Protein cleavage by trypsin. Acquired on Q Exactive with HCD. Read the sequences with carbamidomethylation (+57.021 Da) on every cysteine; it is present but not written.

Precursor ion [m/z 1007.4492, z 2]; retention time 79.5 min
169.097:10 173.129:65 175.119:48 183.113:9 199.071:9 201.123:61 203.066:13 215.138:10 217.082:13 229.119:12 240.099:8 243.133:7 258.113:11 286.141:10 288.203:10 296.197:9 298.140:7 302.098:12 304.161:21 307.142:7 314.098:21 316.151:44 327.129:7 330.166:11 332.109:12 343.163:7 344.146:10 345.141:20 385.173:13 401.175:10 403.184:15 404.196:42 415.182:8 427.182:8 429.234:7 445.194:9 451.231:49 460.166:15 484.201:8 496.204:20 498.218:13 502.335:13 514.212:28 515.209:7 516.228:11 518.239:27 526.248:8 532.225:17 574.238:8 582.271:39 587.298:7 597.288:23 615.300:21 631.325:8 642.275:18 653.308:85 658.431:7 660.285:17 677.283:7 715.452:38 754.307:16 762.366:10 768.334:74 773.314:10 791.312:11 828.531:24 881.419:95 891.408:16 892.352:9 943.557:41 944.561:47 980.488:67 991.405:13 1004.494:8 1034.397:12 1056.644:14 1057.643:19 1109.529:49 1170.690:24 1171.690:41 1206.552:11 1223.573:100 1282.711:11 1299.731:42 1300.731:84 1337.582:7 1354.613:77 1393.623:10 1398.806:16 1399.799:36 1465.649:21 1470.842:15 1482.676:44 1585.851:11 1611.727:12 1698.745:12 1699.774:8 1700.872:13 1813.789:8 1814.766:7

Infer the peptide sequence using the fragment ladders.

The precursor ion at m/z 1007.4492 carries charge 2+, so its neutral mass is 2012.884 Da.

Series: y; read from: C-terminus; start: water plus a proton (19.018):
y1 175.119: +156.101 = R
y2 304.161: +129.042 = E
y3 451.231: +147.070 = F
y4 582.271: +131.040 = M
y5 653.308: +71.037 = A
y6 768.334: +115.026 = D
y7 881.419: +113.085 = L/I
y8 980.488: +99.069 = V
y9 1109.529: +129.041 = E
y10 1223.573: +114.044 = N
y11 1354.613: +131.040 = M
y12 1482.676: +128.063 = Q
y13 1611.727: +129.051 = E
y14 1698.745: +87.018 = S
y15 1813.789: +115.044 = D
End of the y ladder to MH+: 200.10 = perhaps L/I + S, or T + V (order unknown)

Stepping through the b ions from the N-terminus, beginning from a proton (1.007):
b2 201.123: +200.116 = perhaps L/I + S, or T + V (order unknown)
b3 316.151: +115.028 = D
b4 403.184: +87.033 = S
b5 532.225: +129.041 = E
b6 660.285: +128.060 = Q

Putting the steps together: <gap 200.116>DSEQMNEVLDAMFER. This is not a full sequence. Any L could be I.

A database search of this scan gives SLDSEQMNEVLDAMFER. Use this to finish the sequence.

The gap of 200.116 is SL, calculated 200.116.
Its calculated mass is 2012.882 Da, and the precursor gives 2012.884.

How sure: high, 99%
Fragment matches:
y10 1223.57
y7 881.42
y5 653.31
y11 1354.61
y6 768.33
y8 980.49
a2 173.13
b2 201.12
y3 451.23
y9 1109.53
y1 175.12
b3 316.15
y12 1482.68
y4 582.27
b5-H2O 514.21
y12-NH3 1465.65
y2 304.16
internal DSE-H2O 314.10
internal SEQ 345.14
b6-H2O 642.28
b6 660.29
b5 532.23
b4 403.18
internal DSEQ 460.17
internal SE 217.08
internal DS 203.07
b4-H2O 385.17
internal DSE 332.11
y14 1698.75
y13 1611.73
internal LD 229.12
y10-NH3 1206.55
b7-H2O 773.31
b2-H2O 183.11
internal LDSE 445.19
internal SE-H2O 199.07
y15 1813.79
internal SEQ-H2O 327.13
internal NEV 343.16
b3-H2O 298.14
y11-NH3 1337.58